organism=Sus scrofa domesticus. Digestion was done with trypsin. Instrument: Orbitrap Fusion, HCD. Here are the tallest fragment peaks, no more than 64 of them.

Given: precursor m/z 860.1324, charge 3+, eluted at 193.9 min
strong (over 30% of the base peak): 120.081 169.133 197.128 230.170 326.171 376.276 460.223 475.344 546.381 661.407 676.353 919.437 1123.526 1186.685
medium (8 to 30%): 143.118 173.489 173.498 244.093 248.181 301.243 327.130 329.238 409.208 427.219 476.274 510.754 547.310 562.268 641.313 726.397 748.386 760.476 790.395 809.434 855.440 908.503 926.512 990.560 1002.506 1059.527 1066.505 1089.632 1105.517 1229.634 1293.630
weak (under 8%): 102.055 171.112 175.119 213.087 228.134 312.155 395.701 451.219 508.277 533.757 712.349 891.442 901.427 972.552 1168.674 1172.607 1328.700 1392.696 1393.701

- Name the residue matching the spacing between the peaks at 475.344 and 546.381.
  With a residue mass of 71.037, alanine (A) matches the gap of 71.037.

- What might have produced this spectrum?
  [TMT6plex]-VM[Oxidation]AENEFGIGVPVETVDAVK[TMT6plex]
Probability: 99%
Next best: -

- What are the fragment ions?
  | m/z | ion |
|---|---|
| 376.28 | y1 |
| 475.34 | y2 |
| 546.38 | y3 |
| 661.41 | y4 |
| 760.48 | y5 |
| 990.56 | y7 |
| 1089.63 | y8 |
| 1186.69 | y9 |
| 329.24 | b1 |
| 476.27 | b2 |
| 547.31 | b3 |
| 676.35 | b4 |
| 790.40 | b5 |
| 919.44 | b6 |
| 1066.51 | b7 |
| 1123.53 | b8 |
| 1293.63 | b10 |
| 1392.70 | b11 |
| 972.55 | y7-H2O |
| 1168.67 | y9-H2O |
| 726.40 | b5-CH4SO |
| 855.44 | b6-CH4SO |
| 901.43 | b6-H2O |
| 1002.51 | b7-CH4SO |
| 1059.53 | b8-CH4SO |
| 1105.52 | b8-H2O |
| 1172.61 | b9-CH4SO |
| 1229.63 | b10-CH4SO |
| 1328.70 | b11-CH4SO |
| 301.24 | a1 |
| 891.44 | a6 |
| 143.12 | internal GI-CO |
| 169.13 | internal VP-CO |
| 171.11 | internal GI |
| 197.13 | internal VP |
| 228.13 | internal GIG |
| 244.09 | internal EN |
| 326.17 | internal PVE |
| 427.22 | internal PVET |
| 641.31 | internal PVETVD |
| 102.06 | Imm-E |
| 120.08 | Imm-F |
| 230.17 | intact tag |
| 1393.70 | b11+i |

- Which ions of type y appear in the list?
  y1, y2, y3, y4, y5, y7, y8 and y9.

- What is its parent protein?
  Titin (A0A480SN35), residues 18964 to 18983; number of other genes with the same peptide: 19.

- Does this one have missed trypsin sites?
  None were missed.

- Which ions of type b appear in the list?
  b1, b2, b3, b4, b5, b6, b7, b8, b10 and b11.